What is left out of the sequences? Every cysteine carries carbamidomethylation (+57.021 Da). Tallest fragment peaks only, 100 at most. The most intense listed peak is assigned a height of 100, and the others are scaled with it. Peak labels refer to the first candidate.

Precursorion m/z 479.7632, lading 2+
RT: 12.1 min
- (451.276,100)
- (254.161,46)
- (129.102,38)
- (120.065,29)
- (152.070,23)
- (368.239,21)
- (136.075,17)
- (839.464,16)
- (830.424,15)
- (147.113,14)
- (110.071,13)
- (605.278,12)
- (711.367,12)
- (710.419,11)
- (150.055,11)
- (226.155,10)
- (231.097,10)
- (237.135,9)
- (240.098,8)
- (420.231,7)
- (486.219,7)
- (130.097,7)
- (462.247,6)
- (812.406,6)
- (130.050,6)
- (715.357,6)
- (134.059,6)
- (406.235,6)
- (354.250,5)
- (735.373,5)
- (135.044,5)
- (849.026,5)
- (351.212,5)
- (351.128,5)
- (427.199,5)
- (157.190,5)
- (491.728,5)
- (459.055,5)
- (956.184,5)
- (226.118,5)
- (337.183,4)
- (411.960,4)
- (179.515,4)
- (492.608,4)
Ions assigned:
y1	120.065
y6	605.278
y8	830.424
b2	226.155
b3	354.250
b7	710.419
b8	839.464
b8 2+	420.231
y2-H2O	231.097
y7-H2O	715.357
y8-H2O	812.406
int. PTTGE	486.219
Likeliest peptide: KPKPTTGET [98%]
Calculated monoisotopic mass: 957.5131 Da | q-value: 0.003 | Protein match: UspA domain-containing protein (LOC100305594, C6SVT0) | Position in protein: 154-162 | Organism: Glycine max

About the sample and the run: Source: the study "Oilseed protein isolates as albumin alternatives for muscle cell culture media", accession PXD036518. Experimental condition: organism: Glycine max; material: soybean protein isolate; extract: alkaline extraction, acid precipitation, soluble at pH 7.2, ultrafiltration 3 kDa. The protein sample was treated with trypsin for digestion. Instrument: Orbitrap Exploris 480 (fragmentation by HCD).